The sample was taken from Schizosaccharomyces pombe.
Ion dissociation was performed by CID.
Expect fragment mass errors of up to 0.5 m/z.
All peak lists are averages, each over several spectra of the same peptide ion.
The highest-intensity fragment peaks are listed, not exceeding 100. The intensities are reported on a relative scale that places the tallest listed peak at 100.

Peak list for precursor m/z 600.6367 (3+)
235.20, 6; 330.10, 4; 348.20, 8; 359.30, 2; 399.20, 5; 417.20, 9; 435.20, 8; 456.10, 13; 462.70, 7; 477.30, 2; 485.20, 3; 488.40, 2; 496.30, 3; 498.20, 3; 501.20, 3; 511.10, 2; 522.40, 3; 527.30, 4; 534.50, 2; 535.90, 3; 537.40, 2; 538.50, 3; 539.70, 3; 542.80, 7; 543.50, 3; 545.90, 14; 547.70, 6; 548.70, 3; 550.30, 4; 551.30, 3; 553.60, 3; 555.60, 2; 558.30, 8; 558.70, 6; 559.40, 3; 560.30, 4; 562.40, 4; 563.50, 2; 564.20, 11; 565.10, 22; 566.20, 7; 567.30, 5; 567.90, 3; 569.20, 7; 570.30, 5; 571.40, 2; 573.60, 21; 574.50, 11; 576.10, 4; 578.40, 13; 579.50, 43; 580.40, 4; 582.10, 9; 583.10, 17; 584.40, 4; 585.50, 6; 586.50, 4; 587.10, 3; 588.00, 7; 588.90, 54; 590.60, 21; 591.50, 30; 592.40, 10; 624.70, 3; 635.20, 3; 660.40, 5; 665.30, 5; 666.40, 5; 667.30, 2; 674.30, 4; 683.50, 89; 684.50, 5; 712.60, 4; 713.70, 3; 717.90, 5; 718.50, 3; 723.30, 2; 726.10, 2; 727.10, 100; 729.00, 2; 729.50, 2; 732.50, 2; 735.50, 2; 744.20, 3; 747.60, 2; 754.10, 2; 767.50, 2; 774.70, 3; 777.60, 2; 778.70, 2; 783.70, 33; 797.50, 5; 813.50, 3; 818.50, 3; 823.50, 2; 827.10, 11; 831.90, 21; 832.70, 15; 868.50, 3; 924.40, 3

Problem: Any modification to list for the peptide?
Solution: Yes. Mods: oxidation on M1.

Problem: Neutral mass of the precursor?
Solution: 1798.888 Da; that is (m/z − 1.00728) times 3.

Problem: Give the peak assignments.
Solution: 359.30 is y3, 660.40 is y6, 797.50 is y7, 868.50 is y8, 578.40 is y11(2+), 683.50 is y13(2+), 456.10 is y13(3+), 727.10 is y14(2+), 783.70 is y15(2+), 827.10 is y16(2+), 348.20 is b3, 435.20 is b4, 417.20 is b4-H2O

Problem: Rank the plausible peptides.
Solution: M(+15.99)SLSPIASEAHATEAIR, high, 99%